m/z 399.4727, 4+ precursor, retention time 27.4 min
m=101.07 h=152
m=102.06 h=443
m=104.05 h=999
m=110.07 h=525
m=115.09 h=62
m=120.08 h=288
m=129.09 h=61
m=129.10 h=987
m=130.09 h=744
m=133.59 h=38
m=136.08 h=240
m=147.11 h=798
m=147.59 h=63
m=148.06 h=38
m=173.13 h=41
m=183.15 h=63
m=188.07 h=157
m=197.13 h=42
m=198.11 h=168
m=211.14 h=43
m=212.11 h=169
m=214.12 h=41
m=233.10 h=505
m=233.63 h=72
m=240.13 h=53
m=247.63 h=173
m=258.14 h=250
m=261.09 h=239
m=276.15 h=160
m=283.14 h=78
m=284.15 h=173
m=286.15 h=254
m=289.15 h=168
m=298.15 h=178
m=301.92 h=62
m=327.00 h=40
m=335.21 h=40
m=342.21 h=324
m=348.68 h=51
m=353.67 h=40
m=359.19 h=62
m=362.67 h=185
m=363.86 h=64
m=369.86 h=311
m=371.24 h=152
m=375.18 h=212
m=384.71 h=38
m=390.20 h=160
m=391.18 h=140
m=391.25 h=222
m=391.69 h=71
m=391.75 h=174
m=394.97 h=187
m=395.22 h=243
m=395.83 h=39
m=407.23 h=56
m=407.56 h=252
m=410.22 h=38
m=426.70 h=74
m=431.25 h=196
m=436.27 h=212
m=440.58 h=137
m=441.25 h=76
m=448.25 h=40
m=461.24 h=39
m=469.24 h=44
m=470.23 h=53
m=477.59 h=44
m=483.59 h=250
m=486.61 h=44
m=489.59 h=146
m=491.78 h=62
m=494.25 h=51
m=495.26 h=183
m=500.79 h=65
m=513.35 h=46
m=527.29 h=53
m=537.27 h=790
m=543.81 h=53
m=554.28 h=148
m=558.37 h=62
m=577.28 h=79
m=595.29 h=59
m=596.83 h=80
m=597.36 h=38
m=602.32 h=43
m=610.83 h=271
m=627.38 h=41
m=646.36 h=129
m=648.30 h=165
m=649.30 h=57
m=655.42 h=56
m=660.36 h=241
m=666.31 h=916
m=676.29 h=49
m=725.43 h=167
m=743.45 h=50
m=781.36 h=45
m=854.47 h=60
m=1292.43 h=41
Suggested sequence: HREATEGAVRLVEK
How sure: 99%
PTMs: none
Calculated mass: 1593.8587 Da
Mass error: +1.9 ppm
Explained intensity: 46%
Protein: Trafficking protein particle complex 8 (Trappc8, A0A286YCX6)
Protein positions: 1221-1234
Observed mass: 1593.862 Da
Assigned peaks: 102.06 imm(E), 110.07 imm(H), 129.10 y1-H2O, 130.09 y1-NH3, 147.11 y1, 147.59 b2 2+, 212.11 b3 2+, 247.63 b4 2+, 258.14 y2-H2O, 276.15 y2, 289.15 b5-H2O 2+, 298.15 b5 2+, 353.67 b6-H2O 2+, 362.67 b6 2+, 369.86 b10 3+, 391.18 b7 2+, 394.97 prec-H2O 4+, 395.22 prec-NH3 4+, 407.56 b11 3+, 426.70 b8 2+, 436.27 y8 2+, 440.58 b12 3+, 483.59 b13 3+, 486.61 y13 3+, 491.78 y9-H2O 2+, 494.25 b4, 500.79 y9 2+, 554.28 b10 2+, 577.28 b5-H2O, 595.29 b5, 602.32 b11-NH3 2+, 610.83 b11 2+, 627.38 y5-NH3, 660.36 b12 2+, 781.36 b7

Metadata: Species of origin: Mus musculus. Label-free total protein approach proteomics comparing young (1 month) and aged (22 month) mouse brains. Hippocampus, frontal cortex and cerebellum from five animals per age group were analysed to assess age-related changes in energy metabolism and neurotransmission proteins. Sample details: strain: C57BL/10J; extract: SDS lysate, MED FASP LysC and trypsin digest. The sample was digested using trypsin. Mass spectrometer: Q Exactive HF. Fragmentation method: HCD.